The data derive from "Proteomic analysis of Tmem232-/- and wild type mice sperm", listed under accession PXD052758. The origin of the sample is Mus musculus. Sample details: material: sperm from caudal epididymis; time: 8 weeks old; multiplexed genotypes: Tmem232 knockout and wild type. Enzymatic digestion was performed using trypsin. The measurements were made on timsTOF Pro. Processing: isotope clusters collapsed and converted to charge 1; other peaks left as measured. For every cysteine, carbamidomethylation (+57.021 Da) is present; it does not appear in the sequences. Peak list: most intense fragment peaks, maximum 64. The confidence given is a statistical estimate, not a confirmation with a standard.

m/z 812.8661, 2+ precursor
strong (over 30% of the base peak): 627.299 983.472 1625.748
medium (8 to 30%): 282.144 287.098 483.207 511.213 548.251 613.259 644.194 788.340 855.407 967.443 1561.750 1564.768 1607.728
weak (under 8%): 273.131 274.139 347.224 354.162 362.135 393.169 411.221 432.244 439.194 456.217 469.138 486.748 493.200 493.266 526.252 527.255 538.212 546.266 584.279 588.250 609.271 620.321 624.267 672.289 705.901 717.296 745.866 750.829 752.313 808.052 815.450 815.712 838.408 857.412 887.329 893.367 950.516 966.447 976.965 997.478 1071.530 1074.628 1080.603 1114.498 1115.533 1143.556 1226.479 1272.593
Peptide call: [Gln->pyro-Glu]-QIGGDGMQDITDTYK - confident, 99%
PTMs: cyclisation to pyroglutamate on the N-terminus
Monoisotopic mass: 1623.7087 Da
Explained intensity: 33%
Organism: Mus musculus
Observed mass: 1623.718 Da
Order not fixed by the main ion series: Q1-G3, G4-G6, D9-I10, T13-K15
Labelled peaks: 411.221 is y3, 526.252 is y4, 627.299 is y5, 855.407 is y7, 983.472 is y8, 1114.498 is y9, 672.289 is y12^2+, 282.144 is b3, 511.213 is b6, 966.447 is y8-NH3, 493.200 is b6-H2O, 752.313 is b8-H2O, 287.098 is internal-GGDG